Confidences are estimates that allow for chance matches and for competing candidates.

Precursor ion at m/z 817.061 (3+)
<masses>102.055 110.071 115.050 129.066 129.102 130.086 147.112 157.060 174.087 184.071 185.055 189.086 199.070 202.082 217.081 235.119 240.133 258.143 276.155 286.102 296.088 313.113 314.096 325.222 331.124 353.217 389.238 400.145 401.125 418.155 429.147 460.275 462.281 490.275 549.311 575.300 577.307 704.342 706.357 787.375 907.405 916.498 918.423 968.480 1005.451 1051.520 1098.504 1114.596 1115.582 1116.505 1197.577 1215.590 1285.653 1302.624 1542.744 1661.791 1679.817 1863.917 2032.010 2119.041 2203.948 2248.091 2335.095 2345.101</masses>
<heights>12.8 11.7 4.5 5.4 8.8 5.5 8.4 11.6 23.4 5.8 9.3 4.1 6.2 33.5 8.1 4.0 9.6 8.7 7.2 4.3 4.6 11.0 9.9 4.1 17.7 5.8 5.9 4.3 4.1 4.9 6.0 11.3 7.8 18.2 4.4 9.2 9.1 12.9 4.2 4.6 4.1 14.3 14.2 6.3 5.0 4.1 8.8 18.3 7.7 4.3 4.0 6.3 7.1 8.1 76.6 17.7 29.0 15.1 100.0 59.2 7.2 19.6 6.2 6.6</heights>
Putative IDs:
1) NSESPAAIHPC[Carbamidomethyl]GNPTVIEDALEK, secure, 99%
Modifications: carbamidomethylation on C11; Intensity explained: 77%; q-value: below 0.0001; Protein match: Leiomodin-2 (Lmod2, Q3UHZ5)
Ions assigned:
y19	2032.010
y14	1542.744
y20	2119.041
b2	202.082
a2	174.087
y21	2248.091
y10	1114.596
internal PAAIH	490.275
b3	331.124
y15-H2O	1661.791
y17	1863.917
y8	916.498
y6	704.342
immonium E	102.055
immonium H	110.071
y4	460.275
b3-H2O	313.113
b3-NH3	314.096
internal PAA	240.133
b2-NH3	185.055
y5	575.300
y1-H2O	129.102
y2-H2O	258.143
y1	147.112
internal SE	217.081
y2	276.155
y12	1285.653
internal SE-H2O	199.070
y3	389.238
b2-H2O	184.071
internal PAAI	353.217
y1-NH3	130.086
b4	418.155
b4-H2O	400.145
internal SE-CO	189.086
b4-NH3	401.125
y20-NH3^2	1051.520
internal HP	235.119

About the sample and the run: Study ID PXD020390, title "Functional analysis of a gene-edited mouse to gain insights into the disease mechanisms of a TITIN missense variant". Biological source: Mus musculus. Sample details: material: heart. enzyme=trypsin. The instrument in this experiment was Q Exactive.